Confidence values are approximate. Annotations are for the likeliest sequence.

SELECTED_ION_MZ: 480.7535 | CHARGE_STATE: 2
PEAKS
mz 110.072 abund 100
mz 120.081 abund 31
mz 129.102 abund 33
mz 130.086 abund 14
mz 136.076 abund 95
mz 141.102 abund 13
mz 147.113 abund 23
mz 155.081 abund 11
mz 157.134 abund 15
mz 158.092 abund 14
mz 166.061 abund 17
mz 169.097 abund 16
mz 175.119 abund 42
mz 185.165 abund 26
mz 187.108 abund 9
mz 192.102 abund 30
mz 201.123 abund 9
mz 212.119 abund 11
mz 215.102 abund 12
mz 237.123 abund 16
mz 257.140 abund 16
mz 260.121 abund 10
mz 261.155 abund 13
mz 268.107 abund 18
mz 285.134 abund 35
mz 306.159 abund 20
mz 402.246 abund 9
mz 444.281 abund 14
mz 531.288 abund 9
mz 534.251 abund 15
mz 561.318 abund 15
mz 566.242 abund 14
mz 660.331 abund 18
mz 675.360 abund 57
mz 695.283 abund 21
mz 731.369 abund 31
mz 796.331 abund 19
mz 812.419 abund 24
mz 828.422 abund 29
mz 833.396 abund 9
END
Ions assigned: 147.113: y1 | 261.155: y2 | 534.251: y5 | 215.102: b2 | 129.102: y1-H2O | 130.086: y1-NH3 | 187.108: a2
Proposed peptides:
- VDLVGTDNK, probability 90%
Precursor mass error: +0.1 ppm; Share of listed intensity explained: 13%; Bonds covered: 4 of 8; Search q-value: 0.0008; Protein's organism: Spodoptera frugiperda

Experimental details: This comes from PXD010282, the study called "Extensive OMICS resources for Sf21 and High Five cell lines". Species listed for the study: Spodoptera frugiperda and Trichoplusia ni. Proteins were digested with trypsin. Fragments with a clear isotope pattern were recalculated as singly charged ions.